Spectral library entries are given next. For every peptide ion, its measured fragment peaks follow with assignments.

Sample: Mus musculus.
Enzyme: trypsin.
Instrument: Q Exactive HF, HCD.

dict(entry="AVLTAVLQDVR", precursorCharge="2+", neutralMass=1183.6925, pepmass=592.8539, peak_list={120.081: 35, 127.050: 9, 129.103: 100, 130.065: 7, 130.086: 5, 133.061: 8, 136.076: 25, 141.066: 15, 143.118: (55, "a(2)"), 147.113: 11, 157.134: 12, 159.077: 7, 159.092: 8, 165.055: 6, 166.086: 5, 171.113: (34, "b(2)"), 172.072: 11, 173.092: 7, 173.128: 8, 175.119: (20, "y(1)"), 182.081: 9, 183.149: 5, 184.072: 11, 185.129: 16, 185.165: 7, 187.144: 8, 197.129: 16, 198.088: 17, 199.181: 18, 201.101: 10, 201.123: 21, 205.098: 6, 212.103: 4, 215.115: 5, 215.139: 24, 222.124: 6, 226.119: 6, 227.176: 17, 229.093: 20, 229.118: 6, 240.135: 56, 242.150: 14, 243.134: 11, 243.172: 5, 254.125: 4, 254.150: (5, "int. TAV-H2O"), 255.109: 22, 258.144: 12, 260.197: 58, 268.166: 13, 272.135: 26, 272.161: (20, "int. TAV"), 274.188: (59, "y(2)"), 282.120: 6, 284.199: (8, "b(3)"), 285.010: 15, 298.212: 10, 300.131: 19, 314.171: 4, 318.182: 13, 319.185: 18, 324.130: 5, 325.188: 8, 343.198: 5, 352.126: 8, 355.071: 22, 356.222: 6, 357.250: (5, "a(4)"), 362.227: 7, 367.235: (14, "b(4)-H2O"), 368.191: 5, 369.151: 11, 371.230: 22, 371.657: 9, 385.246: (27, "b(4)"), 389.245: 24, 390.220: 18, 438.269: (6, "b(5)-H2O"), 440.188: 7, 456.287: (8, "b(5)"), 458.286: 7, 475.311: 6, 498.330: 7, 502.325: 25, 503.313: 5, 514.286: 5, 517.275: (12, "y(4)"), 553.272: 11, 615.410: 17, 630.358: (26, "y(5)"), 666.361: 8, 728.493: 13, 729.422: (24, "y(6)"), 778.422: 6, 799.532: 9, 800.460: (28, "y(7)"), 886.562: 23, 901.511: (33, "y(8)"), 957.593: 5, 1014.598: (16, "y(9)")})
Est. probability: 99%